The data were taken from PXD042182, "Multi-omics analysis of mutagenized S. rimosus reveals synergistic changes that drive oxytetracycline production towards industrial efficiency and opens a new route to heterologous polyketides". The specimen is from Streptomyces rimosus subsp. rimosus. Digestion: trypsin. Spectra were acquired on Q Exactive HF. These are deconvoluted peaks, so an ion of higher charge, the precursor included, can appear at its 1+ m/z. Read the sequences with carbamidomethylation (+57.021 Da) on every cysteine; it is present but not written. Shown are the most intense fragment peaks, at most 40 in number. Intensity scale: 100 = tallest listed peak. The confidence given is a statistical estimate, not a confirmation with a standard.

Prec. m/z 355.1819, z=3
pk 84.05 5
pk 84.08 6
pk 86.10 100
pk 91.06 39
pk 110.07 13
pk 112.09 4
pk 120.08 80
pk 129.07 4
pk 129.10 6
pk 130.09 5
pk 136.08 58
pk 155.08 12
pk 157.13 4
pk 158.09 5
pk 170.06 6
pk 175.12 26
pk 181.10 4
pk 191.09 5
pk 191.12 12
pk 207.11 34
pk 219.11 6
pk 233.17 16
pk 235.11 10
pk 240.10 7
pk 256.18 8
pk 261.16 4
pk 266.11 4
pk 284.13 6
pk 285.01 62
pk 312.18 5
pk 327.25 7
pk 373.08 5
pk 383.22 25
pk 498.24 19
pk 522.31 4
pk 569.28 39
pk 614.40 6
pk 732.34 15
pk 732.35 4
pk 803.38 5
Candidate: LFAYADAHR
Assignment confidence: confident
Not ruled out: none
Modified residues: none | Theoretical neutral mass: 1062.5247 Da | Measured neutral mass: 1062.524 Da | Order taken from the database: L1-F2
Fragment assignments:
immonium L/I	86.10
immonium H	110.07
immonium R-NH3	112.09
immonium F	120.08
immonium Y	136.08
y1-NH3	158.09
y1	175.12
int FA-CO	191.12
int AY-CO	207.11
int FA	219.11
a2	233.17
int AY	235.11
b2	261.16
y2	312.18
y3	383.22
y4	498.24
y5	569.28
y6	732.34
y7	803.38